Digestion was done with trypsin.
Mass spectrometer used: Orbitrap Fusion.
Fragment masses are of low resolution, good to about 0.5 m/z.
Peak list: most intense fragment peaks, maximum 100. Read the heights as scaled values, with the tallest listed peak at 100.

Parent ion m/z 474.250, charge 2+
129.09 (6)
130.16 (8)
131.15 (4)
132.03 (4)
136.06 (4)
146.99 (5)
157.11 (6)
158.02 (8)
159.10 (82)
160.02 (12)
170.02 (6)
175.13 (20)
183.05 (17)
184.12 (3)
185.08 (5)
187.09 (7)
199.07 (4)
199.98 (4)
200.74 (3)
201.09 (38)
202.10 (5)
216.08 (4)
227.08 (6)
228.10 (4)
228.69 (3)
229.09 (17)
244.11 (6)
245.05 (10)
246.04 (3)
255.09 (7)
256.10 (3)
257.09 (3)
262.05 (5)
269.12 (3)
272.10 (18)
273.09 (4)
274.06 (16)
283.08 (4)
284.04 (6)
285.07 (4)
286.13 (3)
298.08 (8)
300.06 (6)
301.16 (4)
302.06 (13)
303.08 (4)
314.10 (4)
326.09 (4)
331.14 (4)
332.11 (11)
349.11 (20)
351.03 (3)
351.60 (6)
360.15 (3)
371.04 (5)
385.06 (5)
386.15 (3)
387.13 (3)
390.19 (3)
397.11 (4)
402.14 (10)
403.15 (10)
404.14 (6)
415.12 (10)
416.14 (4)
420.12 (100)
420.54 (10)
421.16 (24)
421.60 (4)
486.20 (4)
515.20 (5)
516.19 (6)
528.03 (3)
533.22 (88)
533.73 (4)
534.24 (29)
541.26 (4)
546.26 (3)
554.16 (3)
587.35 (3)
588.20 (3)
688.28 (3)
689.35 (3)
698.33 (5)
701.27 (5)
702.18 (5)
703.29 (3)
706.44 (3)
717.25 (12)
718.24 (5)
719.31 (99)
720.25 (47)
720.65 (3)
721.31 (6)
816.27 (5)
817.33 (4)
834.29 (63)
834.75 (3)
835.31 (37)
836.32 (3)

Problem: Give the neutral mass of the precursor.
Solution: Applying (m/z − 1.00728) × 2 yields 946.485 Da.

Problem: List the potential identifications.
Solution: IDWLASSR
Estimated confidence: secure

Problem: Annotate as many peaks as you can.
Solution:
420.12  y4
719.31  y6
533.22  y5
159.10  immonium W
834.29  y7
720.25  y6 isotope
201.09  a2
349.11  y3
175.13  y1
229.09  b2
332.11  y3-NH3
403.15  y4-NH3
245.05  y2-NH3
402.14  y4-H2O
415.12  b3
158.02  y1-NH3
516.19  y5-NH3
244.11  y2-H2O
515.20  y5-H2O
701.27  y6-H2O
262.05  y2
397.11  b3-H2O
331.14  y3-H2O

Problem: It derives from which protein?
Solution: Oxidoreductase-like (Tery_4205, Q10X17), residues 153 to 160.

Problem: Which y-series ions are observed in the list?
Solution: y1, y2, y3, y4, y5, y6 and y7.

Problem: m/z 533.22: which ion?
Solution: The m/z 533.22 peak is y5, meaning the last 5 residues (LASSR), charge 1+.

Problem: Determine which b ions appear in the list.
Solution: b2 and b3.